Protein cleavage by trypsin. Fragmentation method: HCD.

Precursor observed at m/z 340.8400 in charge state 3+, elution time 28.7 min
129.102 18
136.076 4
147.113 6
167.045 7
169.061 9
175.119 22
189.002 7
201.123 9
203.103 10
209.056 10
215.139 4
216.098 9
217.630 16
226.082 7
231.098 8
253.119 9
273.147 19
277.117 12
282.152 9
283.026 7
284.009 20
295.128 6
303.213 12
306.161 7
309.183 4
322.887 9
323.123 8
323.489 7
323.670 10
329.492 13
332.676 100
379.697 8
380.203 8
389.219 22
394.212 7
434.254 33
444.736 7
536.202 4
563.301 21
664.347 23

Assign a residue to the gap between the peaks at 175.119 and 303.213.
The residue mass of lysine (K) is 128.095, which matches the gap of 128.094.

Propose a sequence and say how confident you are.
NELTEMKR
ID confidence: good
Alternatives: nothing close

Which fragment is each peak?
- y5++, 332.676
- y3, 434.254
- y5, 664.347
- y6++, 389.219
- y1, 175.119
- y4, 563.301
- y4-H2O++, 273.147
- y3++, 217.630
- y2, 303.213
- int TE-CO, 203.103
- y5-H2O++, 323.670
- y4++, 282.152
- a2, 216.098
- int TE, 231.098
- b2-H2O, 226.082
- y7-H2O++, 444.736
- int LT, 215.139

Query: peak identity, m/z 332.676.
The peak at m/z 332.676 comes from y5++, that is, the last 5 residues (TEMKR), charge 2+.

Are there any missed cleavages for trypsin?
1 (after K7).

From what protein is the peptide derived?
Keratin, type I cytoskeletal 25 (KRT25, Q7Z3Z0), residues 297 to 304.

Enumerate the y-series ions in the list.
y1, y2, y3, y4, y5 and y6.